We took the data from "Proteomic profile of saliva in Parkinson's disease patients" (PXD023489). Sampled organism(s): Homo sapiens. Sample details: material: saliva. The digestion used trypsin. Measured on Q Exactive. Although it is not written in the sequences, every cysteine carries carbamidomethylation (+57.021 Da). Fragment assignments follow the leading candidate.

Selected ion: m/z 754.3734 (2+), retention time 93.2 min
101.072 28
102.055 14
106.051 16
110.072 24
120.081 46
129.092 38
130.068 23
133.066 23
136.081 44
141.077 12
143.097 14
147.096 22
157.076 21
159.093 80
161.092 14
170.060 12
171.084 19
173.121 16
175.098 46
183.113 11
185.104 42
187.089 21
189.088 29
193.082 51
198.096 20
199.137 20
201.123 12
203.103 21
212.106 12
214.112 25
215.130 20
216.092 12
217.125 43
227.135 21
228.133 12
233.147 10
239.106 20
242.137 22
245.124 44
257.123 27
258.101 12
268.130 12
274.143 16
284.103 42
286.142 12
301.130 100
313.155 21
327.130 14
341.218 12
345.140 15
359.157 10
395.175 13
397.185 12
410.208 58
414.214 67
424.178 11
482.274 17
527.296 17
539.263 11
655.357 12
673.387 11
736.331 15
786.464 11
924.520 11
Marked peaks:
y1	106.051
y2	193.082
y4	395.175
b2	301.130
b3	414.214
b4	527.296
b5	655.357
b2-NH3	284.103
b3-NH3	397.185
int(NLL)	341.218
Imm-Q	101.072
Imm-W	159.093
Candidate sequences:
- WNLLQQQTTTTSS (prob. 99%)
Modifications: none | Error: +0.5 ppm | Explained intensity: 29% | Bond coverage: 7 of 12 | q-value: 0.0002 | Organism: Homo sapiens